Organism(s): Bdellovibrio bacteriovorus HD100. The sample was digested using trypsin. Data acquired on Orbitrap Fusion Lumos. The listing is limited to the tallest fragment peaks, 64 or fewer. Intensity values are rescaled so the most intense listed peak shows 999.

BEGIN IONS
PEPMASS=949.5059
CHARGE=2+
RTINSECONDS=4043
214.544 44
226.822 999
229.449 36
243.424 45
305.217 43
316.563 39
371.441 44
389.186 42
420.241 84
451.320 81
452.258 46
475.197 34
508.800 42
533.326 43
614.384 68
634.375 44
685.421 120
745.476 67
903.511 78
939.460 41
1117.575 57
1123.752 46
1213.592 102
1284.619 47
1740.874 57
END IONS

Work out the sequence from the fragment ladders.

At charge 2+, a precursor m/z of 949.5059 gives a neutral mass of 1896.997 Da.

y ions: C-terminus first, starting mass water plus a proton (19.018):
y1 451.320: +432.302 = K(+304.21)
y2 614.384: +163.064 = Y
y3 685.421: +71.037 = A
y 1117.575: +432.154 = a gap of unknown composition
From the final y ion to the whole peptide (MH+): 780.43 = a gap of unknown composition

The b series is read from the N-terminus and starts from a proton (1.007):
b1 420.241: +419.234 = D with the terminal +304.21
b2 533.326: +113.085 = L/I
b3 634.375: +101.049 = T
b 1213.592: +579.217 = a gap of unknown composition
b 1284.619: +71.027 = A
Remainder from the last b ion to MH+ minus water: 595.37 = maybe K(+304.21) + Y; order not shown

Joining the ladders at b 634.375 and y 1117.575: 147.06 = F

These steps get as far as (tmtpro)-DLTF[432.154]AYK(tmtpro), leaving the gaps open. L is written for L/I.

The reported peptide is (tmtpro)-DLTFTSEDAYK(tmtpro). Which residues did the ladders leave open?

432.154: TSED, 432.149 by calculation
The whole peptide comes to 1896.997 Da, against 1896.997 measured.

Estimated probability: 99%
Peak labels: y1 (451.320), y2 (614.384), y3 (685.421), y7 (1117.575), b1 (420.241), b2 (533.326), b3 (634.375), b8 (1213.592), b9 (1284.619), whole tag (305.217)